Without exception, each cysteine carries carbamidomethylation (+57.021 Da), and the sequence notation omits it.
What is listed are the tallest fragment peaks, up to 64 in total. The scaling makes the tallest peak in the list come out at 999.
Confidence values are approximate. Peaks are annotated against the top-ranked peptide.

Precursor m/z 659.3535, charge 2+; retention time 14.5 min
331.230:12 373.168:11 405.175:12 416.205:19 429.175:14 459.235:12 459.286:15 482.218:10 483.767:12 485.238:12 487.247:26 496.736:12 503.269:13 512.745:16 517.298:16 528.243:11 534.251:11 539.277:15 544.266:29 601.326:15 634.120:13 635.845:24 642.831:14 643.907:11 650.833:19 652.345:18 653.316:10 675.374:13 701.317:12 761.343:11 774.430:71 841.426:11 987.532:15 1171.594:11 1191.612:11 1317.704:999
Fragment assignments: 331.230: y3 | 459.286: y4 | 485.238: b9-H2O++ | 544.266: b5 | 650.833: precursor-NH3++ | 675.374: y6 | 774.430: y7 | 987.532: y9 | 1171.594: b11
Leading candidate: KSDNVVSEQAIK
Match probability: 85%
Mods: none | Molecular formula: C55H96N16O21 | Mass error: -0.9 ppm | Share of listed intensity explained: 13% | Cleavages seen: 6 of 11 | From protein: NADH-ubiquinone oxidoreductase 39 kd subunit (BAB2_1002, Q2YJP7) | Species: Brucella abortus | Order not shown by the fragments: K1-D3, N4-V5, S7-E8, A10-I11

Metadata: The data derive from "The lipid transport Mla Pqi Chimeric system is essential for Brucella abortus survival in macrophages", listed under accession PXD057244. The material is from Brucella abortus. Sample conditions: material: cell lysate; extract: Strep-tag affinity pull-down of MpcA (MagStrep XT beads). Digestion was done with trypsin. Instrument of acquisition: timsTOF Pro.